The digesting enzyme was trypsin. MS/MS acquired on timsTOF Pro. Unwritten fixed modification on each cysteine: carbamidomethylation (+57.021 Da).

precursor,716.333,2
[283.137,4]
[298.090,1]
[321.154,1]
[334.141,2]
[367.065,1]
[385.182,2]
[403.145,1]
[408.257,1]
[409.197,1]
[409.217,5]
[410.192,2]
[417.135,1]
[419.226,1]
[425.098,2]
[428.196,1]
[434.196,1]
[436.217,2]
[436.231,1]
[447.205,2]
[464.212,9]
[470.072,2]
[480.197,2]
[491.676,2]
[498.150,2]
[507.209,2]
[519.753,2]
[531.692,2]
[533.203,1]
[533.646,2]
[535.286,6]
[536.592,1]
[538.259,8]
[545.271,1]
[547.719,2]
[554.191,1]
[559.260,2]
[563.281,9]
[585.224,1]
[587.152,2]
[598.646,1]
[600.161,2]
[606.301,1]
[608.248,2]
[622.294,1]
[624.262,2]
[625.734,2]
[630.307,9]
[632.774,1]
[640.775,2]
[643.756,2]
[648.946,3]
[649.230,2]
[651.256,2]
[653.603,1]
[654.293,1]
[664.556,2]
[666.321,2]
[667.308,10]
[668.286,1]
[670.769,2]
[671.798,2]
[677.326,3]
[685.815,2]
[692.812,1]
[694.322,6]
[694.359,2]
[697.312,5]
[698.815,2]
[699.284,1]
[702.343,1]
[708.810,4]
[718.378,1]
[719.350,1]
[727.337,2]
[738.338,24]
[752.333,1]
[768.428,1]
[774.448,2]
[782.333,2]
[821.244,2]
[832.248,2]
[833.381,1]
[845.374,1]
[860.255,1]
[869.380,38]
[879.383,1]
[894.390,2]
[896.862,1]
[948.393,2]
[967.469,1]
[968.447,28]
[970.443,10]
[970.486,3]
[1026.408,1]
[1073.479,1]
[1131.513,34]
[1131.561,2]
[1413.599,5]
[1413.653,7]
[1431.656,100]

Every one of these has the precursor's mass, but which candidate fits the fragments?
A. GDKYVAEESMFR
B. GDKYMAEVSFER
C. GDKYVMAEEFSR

The peptide is GDKYVMAEEFSR (C).

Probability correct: 99%
Ions assigned: b3-H2O (283.137); y3 (409.217); a4 (436.217); b4 (464.212); a5 (535.286); y4 (538.259); b5-H2O (545.271); b5 (563.281); y10^2+ (630.307); y5 (667.308); b6 (694.322); y6 (738.338); y7 (869.380); b8 (894.390); y8 (968.447); y9 (1131.513); precursor (1431.656)